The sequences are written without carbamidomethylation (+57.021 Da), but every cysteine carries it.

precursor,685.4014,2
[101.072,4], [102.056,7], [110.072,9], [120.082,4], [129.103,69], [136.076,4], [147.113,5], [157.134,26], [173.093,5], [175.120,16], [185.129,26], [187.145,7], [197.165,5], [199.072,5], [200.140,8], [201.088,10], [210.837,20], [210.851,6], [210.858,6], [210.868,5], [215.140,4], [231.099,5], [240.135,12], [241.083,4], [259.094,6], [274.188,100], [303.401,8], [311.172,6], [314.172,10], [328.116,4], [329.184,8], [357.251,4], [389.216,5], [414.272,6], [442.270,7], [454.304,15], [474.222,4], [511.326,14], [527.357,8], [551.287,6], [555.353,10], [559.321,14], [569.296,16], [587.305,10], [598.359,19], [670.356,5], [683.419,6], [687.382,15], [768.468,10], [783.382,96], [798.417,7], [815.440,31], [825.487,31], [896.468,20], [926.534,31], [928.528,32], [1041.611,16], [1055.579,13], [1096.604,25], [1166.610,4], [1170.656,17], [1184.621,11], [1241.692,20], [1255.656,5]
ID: KAELLQQGIDVR, strong, 90%
Modified residues: none | Chemical formula: C59H104N18O19 | Theoretical neutral mass: 1368.7725 Da | Error: +11.5 ppm | Matched intensity: 39% | Bonds covered: 10 of 11 | From protein: V-type proton ATPase subunit D 1 (Vha36-1, Q9V7D2) | Protein positions: 220-231 | Taxon: Drosophila melanogaster | Neutral mass: 1368.788 Da | Order taken from the database: G8-I9
Annotated peaks:
[101.072,4] <Q immonium>, [102.056,7] <E immonium>, [110.072,9] <unknown>, [120.082,4] <unknown>, [129.103,69] <unknown>, [136.076,4] <unknown>, [147.113,5] <unknown>, [157.134,26] <unknown>, [173.093,5] <unknown>, [175.120,16] <y1>, [185.129,26] <unknown>, [187.145,7] <unknown>, [197.165,5] <unknown>, [199.072,5] <unknown>, [200.140,8] <b2>, [201.088,10] <unknown>, [210.837,20] <unknown>, [210.851,6] <unknown>, [210.858,6] <unknown>, [210.868,5] <unknown>, [215.140,4] <unknown>, [231.099,5] <unknown>, [240.135,12] <unknown>, [241.083,4] <unknown>, [259.094,6] <unknown>, [274.188,100] <y2>, [303.401,8] <unknown>, [311.172,6] <b3-H2O>, [314.172,10] <unknown>, [328.116,4] <unknown>, [329.184,8] <b3>, [357.251,4] <unknown>, [389.216,5] <y3>, [414.272,6] <a4>, [442.270,7] <b4>, [454.304,15] <unknown>, [474.222,4] <unknown>, [511.326,14] <unknown>, [527.357,8] <a5>, [551.287,6] <unknown>, [555.353,10] <b5>, [559.321,14] <y5>, [569.296,16] <unknown>, [587.305,10] <unknown>, [598.359,19] <unknown>, [670.356,5] <y6-NH3>, [683.419,6] <b6>, [687.382,15] <y6>, [768.468,10] <unknown>, [783.382,96] <unknown>, [798.417,7] <y7-NH3>, [815.440,31] <y7>, [825.487,31] <unknown>, [896.468,20] <unknown>, [926.534,31] <unknown>, [928.528,32] <y8>, [1041.611,16] <y9>, [1055.579,13] <unknown>, [1096.604,25] <b10>, [1166.610,4] <unknown>, [1170.656,17] <y10>, [1184.621,11] <unknown>, [1241.692,20] <y11>, [1255.656,5] <unknown>
Looks chimeric with: LAEETGGLSGPPLK (2+), giving 147.113 is y1 | 185.129 is b2 | 314.172 is b3 | 357.251 is y3 | 454.304 is y4 | 511.326 is y5 | 598.359 is y6 | 768.468 is y8 | 825.487 is y9 | 926.534 is y10 | 1055.579 is y11 | 1184.621 is y12 | 1255.656 is y13

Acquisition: Derived from Drosophila melanogaster. The proteins underwent trypsin digestion. MS/MS fragmentation: HCD.